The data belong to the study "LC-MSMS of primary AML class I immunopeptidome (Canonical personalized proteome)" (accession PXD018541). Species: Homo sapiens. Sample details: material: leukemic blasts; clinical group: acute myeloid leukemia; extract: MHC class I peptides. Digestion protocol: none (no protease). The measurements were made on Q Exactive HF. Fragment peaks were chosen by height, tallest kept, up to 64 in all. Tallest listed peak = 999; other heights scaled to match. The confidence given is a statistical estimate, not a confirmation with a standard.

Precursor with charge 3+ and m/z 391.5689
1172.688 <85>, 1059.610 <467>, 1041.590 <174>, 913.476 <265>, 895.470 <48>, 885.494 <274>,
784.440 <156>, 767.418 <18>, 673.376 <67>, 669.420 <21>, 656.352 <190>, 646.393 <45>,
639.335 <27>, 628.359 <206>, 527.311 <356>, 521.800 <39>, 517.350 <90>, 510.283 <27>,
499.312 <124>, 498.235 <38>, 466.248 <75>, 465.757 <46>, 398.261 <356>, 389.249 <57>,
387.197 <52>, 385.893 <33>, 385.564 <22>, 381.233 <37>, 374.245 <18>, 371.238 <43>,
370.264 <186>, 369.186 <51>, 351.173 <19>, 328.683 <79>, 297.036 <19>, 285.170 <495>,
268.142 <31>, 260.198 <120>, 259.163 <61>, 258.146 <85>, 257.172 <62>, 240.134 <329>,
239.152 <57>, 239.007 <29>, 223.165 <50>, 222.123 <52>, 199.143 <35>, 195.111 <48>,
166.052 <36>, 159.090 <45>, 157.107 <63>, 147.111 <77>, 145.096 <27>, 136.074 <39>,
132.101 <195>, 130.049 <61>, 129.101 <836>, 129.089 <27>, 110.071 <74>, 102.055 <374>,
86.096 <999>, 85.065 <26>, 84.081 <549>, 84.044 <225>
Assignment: RQLEEKEKL (confidence 0.99)
Elemental formula: C50H89N15O17
Mass error: +24.5 ppm
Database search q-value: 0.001
From protein: Ribosome-binding protein 1 (RRBP1, Q9P2E9)
Position in protein: 700-708
Measured neutral mass: 1171.685 Da
Order not fixed by the main ion series: R1-Q2
Fragment assignments: {"immonium L/I": 86.096, "immonium K-NH3": 84.081, "b2": 285.170, "immonium E": 102.055, "b3": 398.261, "b4": 527.311, "a7": 885.494, "b7": 913.476, "immonium E-H2O": 84.044, "y5-H2O": 628.359, "y1": 132.101, "b5": 656.352, "a3": 370.264, "b8": 1041.590, "b6": 784.440, "y4-H2O": 499.312, "y2": 260.198, "y4": 517.350, "prec": 1172.688, "int EK": 258.146, "b5 2+": 328.683, "a2": 257.172, "y4 2+": 259.163, "y3": 389.249, "int EEK": 387.197, "int EEK-H2O": 369.186, "b7-H2O": 895.470, "y5": 646.393, "y3-H2O": 371.238, "b3-NH3": 381.233, "prec-NH3 3+": 385.893, "b2-NH3": 268.142, "b5-NH3": 639.335, "b4-NH3": 510.283, "prec-H2O 3+": 385.564, "b6-NH3": 767.418}